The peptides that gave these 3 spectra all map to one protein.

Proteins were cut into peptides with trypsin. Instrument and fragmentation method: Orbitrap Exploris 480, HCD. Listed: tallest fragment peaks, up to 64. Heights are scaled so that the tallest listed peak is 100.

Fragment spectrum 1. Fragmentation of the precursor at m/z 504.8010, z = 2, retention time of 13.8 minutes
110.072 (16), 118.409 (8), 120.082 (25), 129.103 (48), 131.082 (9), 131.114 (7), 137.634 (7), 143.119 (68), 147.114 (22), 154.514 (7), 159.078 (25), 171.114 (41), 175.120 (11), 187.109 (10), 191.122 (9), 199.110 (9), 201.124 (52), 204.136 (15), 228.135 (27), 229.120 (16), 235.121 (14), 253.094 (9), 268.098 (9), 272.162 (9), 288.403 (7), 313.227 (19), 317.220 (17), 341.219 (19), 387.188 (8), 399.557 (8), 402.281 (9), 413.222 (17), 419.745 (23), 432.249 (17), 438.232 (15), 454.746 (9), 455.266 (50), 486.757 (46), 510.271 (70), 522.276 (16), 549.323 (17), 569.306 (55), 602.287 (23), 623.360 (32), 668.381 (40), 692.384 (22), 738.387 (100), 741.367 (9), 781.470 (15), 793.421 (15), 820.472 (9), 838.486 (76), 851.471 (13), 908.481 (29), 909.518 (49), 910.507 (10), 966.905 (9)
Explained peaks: y1 +K (147.114) | y2 +G (204.136) | y3 +I (317.220) | y4 +D (432.249) | y5 +H (569.306) | y6 +V (668.381) | y7 +L (781.470) | y8 +G (838.486) | y8++ (419.745) | y9 +A (909.518) | y9++ (455.266) | b2 +VA (171.114) | b3 +G (228.135) | b4 +L (341.219) | b7 +VHD (692.384) | y1-H2O (129.103) | y2-NH3 (187.109) | y8-H2O (820.472) | a2 (143.119) | a4 (313.227) | int DI-CO (201.124) | int DI (229.120) | int HD (253.094) | H immonium (110.072)
Putative IDs:
#1 VAGLVHDIGK (confident)
Further peaks fit a co-eluting peptide: TGIDLPHEK [z=2] - b2 (159.078) | b3 (272.162) | b4 (387.188) | y4 (510.271) | y5 (623.360) | y6 (738.387) | y7 (851.471)

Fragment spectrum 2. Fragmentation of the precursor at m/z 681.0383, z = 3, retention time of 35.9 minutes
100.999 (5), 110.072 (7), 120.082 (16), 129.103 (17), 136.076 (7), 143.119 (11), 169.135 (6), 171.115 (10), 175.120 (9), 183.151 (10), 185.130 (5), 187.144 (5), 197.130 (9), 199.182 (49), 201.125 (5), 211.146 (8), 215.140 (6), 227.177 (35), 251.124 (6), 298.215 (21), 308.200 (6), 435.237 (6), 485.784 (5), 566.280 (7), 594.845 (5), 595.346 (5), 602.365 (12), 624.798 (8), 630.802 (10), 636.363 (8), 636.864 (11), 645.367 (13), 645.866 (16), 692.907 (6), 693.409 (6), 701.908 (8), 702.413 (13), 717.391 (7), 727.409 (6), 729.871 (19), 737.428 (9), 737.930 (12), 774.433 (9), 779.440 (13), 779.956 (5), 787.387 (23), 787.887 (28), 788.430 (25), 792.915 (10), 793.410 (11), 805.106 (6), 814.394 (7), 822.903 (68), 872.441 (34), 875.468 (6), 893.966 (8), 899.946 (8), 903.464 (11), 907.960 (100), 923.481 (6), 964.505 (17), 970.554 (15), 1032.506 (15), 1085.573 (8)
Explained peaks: y1 +R (175.120) | y3 +PY (435.237) | y9++ (566.280) | y10++ +E (630.802) | y12++ +VV (729.871) | y13++ +D (787.387) | y14++ +A (822.903) | y15++ +V (872.441) | y16++ +A (907.960) | y17++ +L (964.505) | b2 +LL (227.177) | b3 +A (298.215) | y14-NH3++ (814.394) | a2 (199.182) | int AV-CO (143.119) | int AV (171.115) | int LA (185.130) | H immonium (110.072) | Y immonium (136.076) | y13++ isotope (787.887)
Putative IDs:
#1 LLAVADVVEAMNSHRPYR (probable)

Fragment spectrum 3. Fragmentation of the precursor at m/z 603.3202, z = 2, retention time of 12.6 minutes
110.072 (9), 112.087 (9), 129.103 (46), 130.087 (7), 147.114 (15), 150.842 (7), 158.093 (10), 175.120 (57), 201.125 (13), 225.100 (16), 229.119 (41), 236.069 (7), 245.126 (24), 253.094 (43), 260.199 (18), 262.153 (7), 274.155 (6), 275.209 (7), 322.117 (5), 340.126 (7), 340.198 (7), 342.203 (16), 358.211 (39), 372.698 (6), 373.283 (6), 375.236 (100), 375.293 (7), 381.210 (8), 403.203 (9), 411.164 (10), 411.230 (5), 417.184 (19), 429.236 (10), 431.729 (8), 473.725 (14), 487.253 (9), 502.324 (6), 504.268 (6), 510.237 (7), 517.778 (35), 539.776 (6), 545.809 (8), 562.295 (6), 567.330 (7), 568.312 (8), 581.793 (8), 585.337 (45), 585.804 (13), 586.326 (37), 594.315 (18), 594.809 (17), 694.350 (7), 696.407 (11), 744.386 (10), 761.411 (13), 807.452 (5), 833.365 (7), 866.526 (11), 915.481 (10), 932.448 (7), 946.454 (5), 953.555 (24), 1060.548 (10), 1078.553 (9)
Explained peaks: y1 +K (147.114) | y2 +L (260.199) | y3 +I (373.283) | y4 +E (502.324) | y6 +GH (696.407) | y8 +AV (866.526) | y9 +S (953.555) | y10++ +H (545.809) | b2 +DH (253.094) | b3 +S (340.126) | b4 +A (411.164) | b5 +V (510.237) | b8 +GHE (833.365) | b8++ (417.184) | b9 +I (946.454) | b9++ (473.725) | y1-H2O (129.103) | y1-NH3 (130.087) | y6-NH3++ (340.198) | b3-H2O (322.117) | a2 (225.100) | precursor-H2O++ (594.315) | precursor-NH3++ (594.809) | H immonium (110.072)
Putative IDs:
#1 DHSAVGHEILK (confident)

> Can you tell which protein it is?
Histidine kinase (C3Y92_11195, A0A4P6HKJ5, Solidesulfovibrio carbinolicus).

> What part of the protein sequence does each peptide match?
VAGLVHDIGK (312-321), DHSAVGHEILK (345-355), LLAVADVVEAMNSHRPYR (394-411).

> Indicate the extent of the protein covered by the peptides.
39/450 residues (9%).